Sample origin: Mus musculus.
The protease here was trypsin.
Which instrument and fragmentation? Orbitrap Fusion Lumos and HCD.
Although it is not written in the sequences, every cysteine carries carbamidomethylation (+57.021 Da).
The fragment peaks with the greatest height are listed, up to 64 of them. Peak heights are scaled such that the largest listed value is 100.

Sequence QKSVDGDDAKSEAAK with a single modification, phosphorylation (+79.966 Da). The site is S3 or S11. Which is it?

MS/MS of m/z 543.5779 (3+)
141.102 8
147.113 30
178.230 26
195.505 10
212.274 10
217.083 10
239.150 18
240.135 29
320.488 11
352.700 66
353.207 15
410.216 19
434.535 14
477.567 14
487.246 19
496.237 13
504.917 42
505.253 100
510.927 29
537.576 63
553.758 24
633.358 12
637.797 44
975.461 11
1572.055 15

y7++ at 352.700, y5 at 505.253 and y11++ at 553.758 will fit S3 but will not fit S11. The modification is assigned to S3: QKS(+79.97)VDGDDAKSEAAK.

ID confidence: high, 99%
Peak identities: 147.113 [y1], 505.253 [y5], 633.358 [y6], 352.700 [y7++], 410.216 [y8++], 496.237 [y10++], 553.758 [y11++], 487.246 [y5-H2O], 637.797 [y13-H3PO4++], 239.150 [b2-H2O], 240.135 [b2-NH3], 537.576 [prec-H2O+++], 217.083 [int. SE]